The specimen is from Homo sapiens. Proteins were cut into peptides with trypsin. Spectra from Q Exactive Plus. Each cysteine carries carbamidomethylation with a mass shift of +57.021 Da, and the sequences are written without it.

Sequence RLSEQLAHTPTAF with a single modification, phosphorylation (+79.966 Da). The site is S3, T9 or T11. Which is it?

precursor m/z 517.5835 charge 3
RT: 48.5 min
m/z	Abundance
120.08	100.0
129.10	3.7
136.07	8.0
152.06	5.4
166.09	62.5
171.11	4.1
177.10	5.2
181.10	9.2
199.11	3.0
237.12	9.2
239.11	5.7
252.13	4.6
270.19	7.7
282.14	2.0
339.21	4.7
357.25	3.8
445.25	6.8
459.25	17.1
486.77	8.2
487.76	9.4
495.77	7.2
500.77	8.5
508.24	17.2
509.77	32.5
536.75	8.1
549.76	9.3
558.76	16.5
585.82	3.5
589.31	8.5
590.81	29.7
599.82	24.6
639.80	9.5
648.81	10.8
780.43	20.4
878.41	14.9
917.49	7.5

Looking at b_8^2 at 508.24 and b_7 at 878.41, the match is with S3, not with T9. A fit to b_8^2 at 508.24, b_9^2 at 558.76 and b_7 at 878.41 is obtained with S3 and not with T11. site: S3 | peptide: RLS[+79.9663]EQLAHTPTAF.

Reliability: confident, 99%
Annotation:
  120.08 F immonium
  166.09 y_1
  171.11 int TP-28
  181.10 int TP-18
  199.11 int TP
  237.12 y_2
  239.11 int HT
  270.19 b_2
  339.21 b_3-98
  459.25 b_8-98^2
  508.24 b_8^2
  509.77 b_9-98^2
  549.76 b_9-18^2
  558.76 b_9^2
  648.81 b_11-18^2
  780.43 b_7-98
  878.41 b_7
  917.49 b_8-98